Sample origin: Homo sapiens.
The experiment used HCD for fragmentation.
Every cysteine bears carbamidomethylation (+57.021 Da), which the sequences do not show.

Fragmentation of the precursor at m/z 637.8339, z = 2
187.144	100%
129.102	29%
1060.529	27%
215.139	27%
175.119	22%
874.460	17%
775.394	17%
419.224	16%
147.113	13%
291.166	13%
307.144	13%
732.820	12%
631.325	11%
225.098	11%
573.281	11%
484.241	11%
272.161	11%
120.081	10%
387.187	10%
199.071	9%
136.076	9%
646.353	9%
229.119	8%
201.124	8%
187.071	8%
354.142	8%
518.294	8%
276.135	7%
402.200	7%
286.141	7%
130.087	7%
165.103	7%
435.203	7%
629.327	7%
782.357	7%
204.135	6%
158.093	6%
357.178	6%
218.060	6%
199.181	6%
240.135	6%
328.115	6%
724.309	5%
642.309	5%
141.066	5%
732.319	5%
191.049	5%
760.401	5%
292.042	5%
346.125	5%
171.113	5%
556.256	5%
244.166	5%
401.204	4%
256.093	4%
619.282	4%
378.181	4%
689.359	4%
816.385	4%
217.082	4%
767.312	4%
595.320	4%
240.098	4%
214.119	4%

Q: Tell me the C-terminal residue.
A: K = lysine.

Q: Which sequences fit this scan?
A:
- TLGEVEQVQSGK [secure, 99%]

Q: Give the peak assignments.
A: [(129.102, "y1-H2O"), (130.087, "y1-NH3"), (147.113, "y1"), (171.113, "int. LG"), (187.071, "int. GE"), (187.144, "a2"), (201.124, "int. EV-CO"), (204.135, "y2"), (215.139, "b2"), (229.119, "int. EV"), (244.166, "a3"), (272.161, "b3"), (286.141, "int. GEV"), (291.166, "y3"), (357.178, "int. VEQ"), (401.204, "b4"), (402.200, "y4-NH3"), (419.224, "y4"), (518.294, "y5"), (629.327, "prec-NH3²⁺"), (646.353, "y6"), (775.394, "y7"), (874.460, "y8"), (1060.529, "y10")]

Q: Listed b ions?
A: b2, b3 and b4.

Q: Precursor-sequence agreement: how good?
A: Theoretical m/z 637.8330; mass error +1.5 ppm.